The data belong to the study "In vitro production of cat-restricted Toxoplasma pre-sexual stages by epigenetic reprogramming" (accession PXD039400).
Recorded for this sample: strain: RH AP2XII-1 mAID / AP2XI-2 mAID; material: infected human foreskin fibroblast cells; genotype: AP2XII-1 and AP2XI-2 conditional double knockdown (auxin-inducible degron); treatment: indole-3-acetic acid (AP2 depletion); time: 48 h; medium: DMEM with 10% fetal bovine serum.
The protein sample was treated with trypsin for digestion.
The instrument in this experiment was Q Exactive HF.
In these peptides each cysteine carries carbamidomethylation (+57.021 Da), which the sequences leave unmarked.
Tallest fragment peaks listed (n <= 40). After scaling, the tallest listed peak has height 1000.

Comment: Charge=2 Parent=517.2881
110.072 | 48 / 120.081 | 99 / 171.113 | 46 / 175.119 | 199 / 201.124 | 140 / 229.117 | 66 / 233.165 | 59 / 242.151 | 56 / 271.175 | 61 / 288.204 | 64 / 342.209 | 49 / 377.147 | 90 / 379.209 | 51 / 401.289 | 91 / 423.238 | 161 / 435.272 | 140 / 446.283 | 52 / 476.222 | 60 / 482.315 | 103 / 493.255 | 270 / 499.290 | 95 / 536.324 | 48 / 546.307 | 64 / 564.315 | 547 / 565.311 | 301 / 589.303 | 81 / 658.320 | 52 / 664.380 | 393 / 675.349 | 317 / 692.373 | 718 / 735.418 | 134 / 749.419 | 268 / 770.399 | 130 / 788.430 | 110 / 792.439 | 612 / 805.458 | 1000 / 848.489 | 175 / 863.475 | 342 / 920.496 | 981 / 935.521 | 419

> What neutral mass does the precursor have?
That works out to 1032.562 Da: (m/z − 1.00728) × 2.

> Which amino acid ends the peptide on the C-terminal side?
Arginine, i.e. R.

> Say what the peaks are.
175.119 [y1], 288.204 [y2], 435.272 [y3], 564.315 [y4], 692.373 [y5], 805.458 [y6], 229.117 [b2], 271.175 [y2-17], 546.307 [y4-18], 675.349 [y5-17], 788.430 [y6-17], 201.124 [a2], 242.151 [int(LQ)], 120.081 [immonium F]

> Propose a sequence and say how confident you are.
EVLQEFLR - very high, 99%